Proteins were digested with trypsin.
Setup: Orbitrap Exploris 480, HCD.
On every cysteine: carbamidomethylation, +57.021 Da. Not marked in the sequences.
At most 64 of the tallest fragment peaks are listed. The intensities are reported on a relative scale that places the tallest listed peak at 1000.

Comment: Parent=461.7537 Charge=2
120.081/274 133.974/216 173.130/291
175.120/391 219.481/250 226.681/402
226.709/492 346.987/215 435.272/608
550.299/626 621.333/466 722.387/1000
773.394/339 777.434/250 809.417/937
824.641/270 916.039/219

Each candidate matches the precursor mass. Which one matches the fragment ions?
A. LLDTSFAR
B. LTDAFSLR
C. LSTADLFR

Option: C; peptide: LSTADLFR.

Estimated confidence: almost certain, 99%
Identified fragments: 722.387 [y(6)+] | 809.417 [y(7)+] | 550.299 [y(4)+] | 435.272 [y(3)+] | 621.333 [y(5)+] | 175.120 [y(1)+] | 173.130 [a(2)+] | 120.081 [Imm-F]